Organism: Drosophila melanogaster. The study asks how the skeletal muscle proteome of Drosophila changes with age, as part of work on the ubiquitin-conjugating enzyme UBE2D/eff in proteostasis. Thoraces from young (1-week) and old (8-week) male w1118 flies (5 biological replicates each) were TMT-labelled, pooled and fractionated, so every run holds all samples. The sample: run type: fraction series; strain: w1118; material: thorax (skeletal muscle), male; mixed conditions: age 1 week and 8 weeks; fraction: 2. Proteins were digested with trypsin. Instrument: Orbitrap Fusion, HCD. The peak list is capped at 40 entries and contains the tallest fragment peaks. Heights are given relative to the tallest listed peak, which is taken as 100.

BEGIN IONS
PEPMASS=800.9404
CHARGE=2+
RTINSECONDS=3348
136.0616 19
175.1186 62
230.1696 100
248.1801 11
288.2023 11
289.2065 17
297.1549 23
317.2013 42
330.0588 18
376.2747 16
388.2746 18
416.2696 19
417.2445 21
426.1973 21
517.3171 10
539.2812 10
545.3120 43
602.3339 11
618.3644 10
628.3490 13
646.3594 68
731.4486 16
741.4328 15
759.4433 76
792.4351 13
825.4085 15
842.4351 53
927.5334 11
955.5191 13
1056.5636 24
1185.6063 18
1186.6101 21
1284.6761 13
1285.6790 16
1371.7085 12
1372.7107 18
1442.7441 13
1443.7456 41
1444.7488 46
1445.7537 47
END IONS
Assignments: y1 (175.1186), y3 (417.2445), y7 (842.4351), y8 (955.5191), y9 (1056.5636), y10 (1185.6063), y11 (1284.6761), b1 (317.2013), b2 (416.2696), b3 (545.3120), b4 (646.3594), b5 (759.4433), b7 (927.5334), y7-NH3 (825.4085), b4-H2O (628.3490), b5-H2O (741.4328), a1 (289.2065), a2 (388.2746), a3 (517.3171), a4 (618.3644), a5 (731.4486), int PAQ (297.1549), int PAQE (426.1973), int PAQEL (539.2812), intact tag (230.1696), y10 iso1 (1186.6101), y11 iso1 (1285.6790)
Putative peptide: [TMT6plex]-SVETLPAQELER [very high]
Mods: a TMT 6/10/11-plex tag on the N-terminus
Formula: C66[13C]4H118N17[15N]O24
Calculated mass: 1599.8671 Da
Mass error: -0.5 ppm
Protein: Vacuolar protein sorting-associated protein 8 homolog (Vps8, Q9VRX2)
Residues the ladder does not order: P6-A7, Q8-E9, L10-E11